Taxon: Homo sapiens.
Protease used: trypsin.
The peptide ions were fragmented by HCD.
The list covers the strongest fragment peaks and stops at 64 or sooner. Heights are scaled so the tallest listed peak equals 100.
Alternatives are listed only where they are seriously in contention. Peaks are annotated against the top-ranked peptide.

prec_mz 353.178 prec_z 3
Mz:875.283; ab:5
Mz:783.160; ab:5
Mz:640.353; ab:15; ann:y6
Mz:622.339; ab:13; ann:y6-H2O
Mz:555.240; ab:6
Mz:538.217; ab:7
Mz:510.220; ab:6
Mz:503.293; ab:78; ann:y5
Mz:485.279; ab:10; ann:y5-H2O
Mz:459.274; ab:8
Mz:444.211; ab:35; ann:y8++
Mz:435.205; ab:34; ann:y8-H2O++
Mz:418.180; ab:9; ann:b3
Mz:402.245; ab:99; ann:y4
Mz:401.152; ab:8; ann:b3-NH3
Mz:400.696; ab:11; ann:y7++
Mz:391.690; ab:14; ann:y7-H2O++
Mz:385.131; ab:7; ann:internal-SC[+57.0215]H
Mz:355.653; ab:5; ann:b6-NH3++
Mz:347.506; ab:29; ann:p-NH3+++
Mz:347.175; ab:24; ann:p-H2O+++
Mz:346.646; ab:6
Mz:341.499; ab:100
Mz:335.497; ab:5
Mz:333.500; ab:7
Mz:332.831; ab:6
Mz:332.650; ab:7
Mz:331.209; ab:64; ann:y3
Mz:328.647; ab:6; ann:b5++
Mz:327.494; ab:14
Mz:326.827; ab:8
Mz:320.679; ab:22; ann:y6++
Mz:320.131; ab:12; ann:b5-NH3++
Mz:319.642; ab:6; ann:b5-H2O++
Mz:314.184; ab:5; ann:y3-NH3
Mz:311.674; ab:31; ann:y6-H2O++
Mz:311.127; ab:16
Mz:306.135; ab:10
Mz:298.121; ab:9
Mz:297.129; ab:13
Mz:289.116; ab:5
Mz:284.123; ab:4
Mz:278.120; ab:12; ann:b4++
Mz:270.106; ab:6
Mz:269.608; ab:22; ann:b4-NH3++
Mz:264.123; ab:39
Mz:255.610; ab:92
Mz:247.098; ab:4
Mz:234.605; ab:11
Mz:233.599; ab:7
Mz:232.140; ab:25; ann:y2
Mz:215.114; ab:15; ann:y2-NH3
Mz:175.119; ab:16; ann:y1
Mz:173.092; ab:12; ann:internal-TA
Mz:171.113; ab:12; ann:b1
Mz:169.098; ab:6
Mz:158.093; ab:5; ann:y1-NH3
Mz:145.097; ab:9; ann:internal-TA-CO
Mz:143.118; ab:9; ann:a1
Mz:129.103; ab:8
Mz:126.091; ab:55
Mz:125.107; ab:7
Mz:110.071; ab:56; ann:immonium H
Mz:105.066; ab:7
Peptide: [+42.0106]-KSC[+57.0215]HTAVGR (almost certain, 99%)
Modified residues: acetylation on the N-terminus and carbamidomethylation on C3
Elemental formula: C42H72N16O14S
Theoretical neutral mass: 1056.5135 Da
Bond coverage: 8 of 8
Residues the ladder does not order: none